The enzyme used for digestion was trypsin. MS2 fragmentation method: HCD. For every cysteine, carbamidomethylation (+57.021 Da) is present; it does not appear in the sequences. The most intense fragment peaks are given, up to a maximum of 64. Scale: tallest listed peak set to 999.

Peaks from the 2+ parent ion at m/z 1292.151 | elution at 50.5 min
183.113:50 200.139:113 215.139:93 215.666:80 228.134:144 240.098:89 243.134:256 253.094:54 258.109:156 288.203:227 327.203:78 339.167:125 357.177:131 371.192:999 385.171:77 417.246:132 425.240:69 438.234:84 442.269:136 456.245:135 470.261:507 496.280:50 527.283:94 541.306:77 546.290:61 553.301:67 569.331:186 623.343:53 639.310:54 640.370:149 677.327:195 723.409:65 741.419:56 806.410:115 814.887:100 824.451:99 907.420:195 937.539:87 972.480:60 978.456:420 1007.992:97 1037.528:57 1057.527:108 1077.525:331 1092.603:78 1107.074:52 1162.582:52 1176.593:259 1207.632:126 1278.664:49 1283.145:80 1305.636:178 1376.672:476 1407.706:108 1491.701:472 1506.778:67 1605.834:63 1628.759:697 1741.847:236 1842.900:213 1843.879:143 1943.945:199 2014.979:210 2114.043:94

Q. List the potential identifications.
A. IEQVVATTLHDAEVVATEMEELR
Assignment confidence: 99%
Close rivals: -

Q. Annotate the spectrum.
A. 200.139 is internal QV-CO, 215.139 is a2, 228.134 is internal QV, 240.098 is internal EQ-H2O, 243.134 is b2, 253.094 is internal HD, 258.109 is internal EQ, 288.203 is y2, 327.203 is internal QVV, 339.167 is internal EQV-H2O, 357.177 is internal EQV, 371.192 is b3, 417.246 is y3, 442.269 is a4, 456.245 is internal EQVV, 470.261 is b4, 546.290 is y4, 569.331 is b5, 623.343 is b6-NH3, 640.370 is b6, 677.327 is y5, 723.409 is b7-H2O, 741.419 is b7, 814.887 is y14 2+, 824.451 is b8-H2O, 907.420 is y7, 937.539 is b9-H2O, 972.480 is y17 2+, 978.456 is y8, 1007.992 is y18 2+, 1057.527 is y19 2+, 1077.525 is y9, 1092.603 is b10, 1162.582 is y21-NH3 2+, 1176.593 is y10, 1207.632 is b11, 1278.664 is b12, 1283.145 is precursor-H2O 2+, 1305.636 is y11, 1376.672 is y12, 1407.706 is b13, 1491.701 is y13, 1506.778 is b14, 1628.759 is y14, 1741.847 is y15, 1842.900 is y16, 1943.945 is y17, 2014.979 is y18, 2114.043 is y19

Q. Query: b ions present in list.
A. b2, b3, b4, b5, b6, b7, b10, b11, b12, b13 and b14.

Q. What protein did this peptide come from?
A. Expressed protein (EmuJ_000990300, A0A068YFT6), residues 312 to 334.

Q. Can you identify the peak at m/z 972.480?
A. The peak at m/z 972.480 belongs to y17 2+, i.e. the last 17 residues (TTLHDAEVVATEMEELR), charge 2+.

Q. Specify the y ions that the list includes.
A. y2, y3, y4, y5, y7, y8, y9, y10, y11, y12, y13, y14, y15, y16, y17, y18 and y19.